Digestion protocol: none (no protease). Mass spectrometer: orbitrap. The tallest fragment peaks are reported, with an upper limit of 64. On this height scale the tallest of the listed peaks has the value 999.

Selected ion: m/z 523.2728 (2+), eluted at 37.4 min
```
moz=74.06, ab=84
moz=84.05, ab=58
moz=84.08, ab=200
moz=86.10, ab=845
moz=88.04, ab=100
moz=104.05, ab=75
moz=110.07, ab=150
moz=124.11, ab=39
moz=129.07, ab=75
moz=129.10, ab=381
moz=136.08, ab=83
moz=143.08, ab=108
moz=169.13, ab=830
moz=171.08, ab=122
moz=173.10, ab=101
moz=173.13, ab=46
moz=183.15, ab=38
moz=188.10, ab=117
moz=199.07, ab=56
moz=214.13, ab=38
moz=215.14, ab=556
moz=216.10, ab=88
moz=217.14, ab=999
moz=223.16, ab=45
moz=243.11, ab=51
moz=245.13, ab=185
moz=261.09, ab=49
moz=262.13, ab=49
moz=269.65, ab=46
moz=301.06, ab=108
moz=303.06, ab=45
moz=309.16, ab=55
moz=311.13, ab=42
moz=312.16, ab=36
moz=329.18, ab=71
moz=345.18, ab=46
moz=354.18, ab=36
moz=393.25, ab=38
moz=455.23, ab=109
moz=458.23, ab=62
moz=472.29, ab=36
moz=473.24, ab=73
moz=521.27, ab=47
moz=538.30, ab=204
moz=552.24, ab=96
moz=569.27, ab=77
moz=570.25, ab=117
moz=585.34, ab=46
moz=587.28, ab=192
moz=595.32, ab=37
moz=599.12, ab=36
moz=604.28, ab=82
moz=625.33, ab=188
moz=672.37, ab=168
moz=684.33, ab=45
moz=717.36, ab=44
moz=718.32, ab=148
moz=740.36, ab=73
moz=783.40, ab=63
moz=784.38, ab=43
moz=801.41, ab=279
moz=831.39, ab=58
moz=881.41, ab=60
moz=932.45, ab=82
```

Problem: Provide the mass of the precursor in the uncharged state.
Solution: Neutral mass = 2 × (m/z − 1.00728) = 1044.531 Da.

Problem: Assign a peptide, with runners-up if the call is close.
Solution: IMESKQNPV - confident

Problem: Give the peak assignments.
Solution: y2 (215.14), y3 (329.18), y5 (585.34), y6 (672.37), y7 (801.41), y8 (932.45), b2 (245.13), b6 (717.36), y3-NH3 (312.16), y7-H2O (783.40), y7-NH3 (784.38), a2 (217.14), internal QN (243.11), internal ME (261.09), internal ESK (345.18), internal ESKQ (473.24), imm(E-H2O) (84.05), imm(K-NH3) (84.08), imm(L/I) (86.10), imm(M) (104.05)